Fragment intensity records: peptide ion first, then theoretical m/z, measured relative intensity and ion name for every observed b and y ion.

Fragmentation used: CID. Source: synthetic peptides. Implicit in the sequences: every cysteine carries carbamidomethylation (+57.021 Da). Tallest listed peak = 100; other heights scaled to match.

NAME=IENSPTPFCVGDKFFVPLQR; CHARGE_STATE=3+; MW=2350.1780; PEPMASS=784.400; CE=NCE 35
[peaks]
1) 243.1339 [3%] b2
2) 357.1768 [2%] b3
3) 444.2089 [5%] b4
4) 513.3143 [8%] y4
5) 517.8109 [1%] y8^2
6) 603.8351 [2%] y10^2
7) 612.3828 [4%] y5
8) 642.3093 [2%] b6
9) 653.3693 [2%] y11^2
10) 733.3846 [3%] y12^2
11) 759.4512 [6%] y6
12) 796.8743 [1%] b14^2
13) 855.4453 [20%] y14^2
14) 870.4085 [2%] b15^2
15) 905.9691 [3%] y15^2
16) 906.5196 [7%] y7
17) 919.9427 [3%] b16^2
18) 954.4955 [100%] y16^2
19) 998.0115 [24%] y17^2
20) 1034.6145 [1%] y8
21) 1046.4612 [12%] b9
22) 1055.0330 [63%] y18^2
23) 1119.5542 [4%] y19^2

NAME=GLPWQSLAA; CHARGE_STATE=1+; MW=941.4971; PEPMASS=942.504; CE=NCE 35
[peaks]
1) 489.2667 [4%] y5
2) 582.3035 [9%] b5
3) 669.3355 [10%] b6
4) 675.3461 [1%] y6
5) 772.3988 [100%] y7
6) 782.4196 [83%] b7
7) 853.4567 [100%] b8
8) 885.4828 [1%] y8

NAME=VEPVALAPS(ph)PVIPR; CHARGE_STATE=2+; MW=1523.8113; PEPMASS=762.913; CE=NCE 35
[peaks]
1) 272.1717 [17%] y2
2) 326.1711 [2%] b3
3) 385.2558 [4%] y3
4) 423.2177 [1%] y7^2
5) 425.2395 [3%] b4
6) 458.7362 [1%] y8^2
7) 484.3242 [2%] y4
8) 496.2766 [11%] b5
9) 515.2783 [4%] y9^2
10) 550.7968 [1%] y10^2
11) 581.3770 [11%] y5
12) 600.3311 [7%] y11^2
13) 609.3607 [35%] b6
14) 648.8574 [100%] y12^2
15) 680.3978 [82%] b7
16) 713.3787 [69%] y13^2
17) 748.3753 [11%] y6
18) 777.4505 [1%] b8
19) 845.4281 [94%] y7
20) 916.4652 [49%] y8
21) 944.4489 [2%] b9
22) 1029.5493 [16%] y9
23) 1100.5864 [8%] y10
24) 1140.5701 [4%] b11
25) 1253.6542 [16%] b12
26) 1296.7075 [2%] y12

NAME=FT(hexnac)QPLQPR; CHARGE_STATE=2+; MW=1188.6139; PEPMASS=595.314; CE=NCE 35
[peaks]
1) 175.1190 [1%] y1
2) 272.1717 [53%] y2
3) 369.7165 [42%] y6^2
4) 400.2303 [22%] y3
5) 452.2027 [21%] b2
6) 580.2613 [14%] b3
7) 610.3671 [100%] y5
8) 738.4257 [49%] y6
9) 790.3981 [11%] b5
10) 918.4567 [10%] b6

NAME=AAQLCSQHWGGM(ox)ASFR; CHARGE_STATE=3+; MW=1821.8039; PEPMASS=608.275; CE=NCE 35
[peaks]
1) 271.1401 [10%] b3
2) 322.1874 [1%] y2
3) 342.6603 [2%] y6^2
4) 384.2242 [8%] b4
5) 409.2194 [3%] y3
6) 464.2107 [5%] y8^2
7) 480.2565 [9%] y4
8) 532.7402 [15%] y9^2
9) 541.7454 [4%] b9^2
10) 544.2548 [7%] b5
11) 570.2562 [4%] b10^2
12) 596.7695 [9%] y10^2
13) 598.7669 [7%] b11^2
14) 627.2919 [2%] y5
15) 631.2868 [4%] b6
16) 640.2855 [36%] y11^2
17) 672.2846 [5%] b12^2
18) 684.3134 [6%] y6
19) 707.8032 [3%] b13^2
20) 720.3008 [83%] y12^2
21) 741.3348 [9%] y7
22) 751.3192 [2%] b14^2
23) 759.3454 [4%] b7
24) 776.8428 [100%] y13^2
25) 840.8721 [34%] y14^2
26) 876.3907 [1%] y15^2
27) 896.4043 [2%] b8
28) 927.4141 [2%] y8

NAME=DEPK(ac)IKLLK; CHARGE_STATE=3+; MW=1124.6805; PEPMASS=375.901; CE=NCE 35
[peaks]
1) 245.0768 [18%] b2
2) 260.1969 [1%] y2
3) 441.3128 [100%] y7^2

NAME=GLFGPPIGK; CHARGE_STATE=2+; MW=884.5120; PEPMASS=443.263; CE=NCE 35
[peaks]
1) 171.1128 [16%] b2
2) 204.1343 [4%] y2
3) 318.1812 [19%] b3
4) 358.2105 [100%] y7^2
5) 375.2027 [26%] b4
6) 414.2711 [1%] y4
7) 511.3239 [40%] y5
8) 568.3453 [51%] y6
9) 569.3082 [14%] b6
10) 682.3923 [7%] b7
11) 715.4138 [77%] y7
12) 739.4138 [2%] b8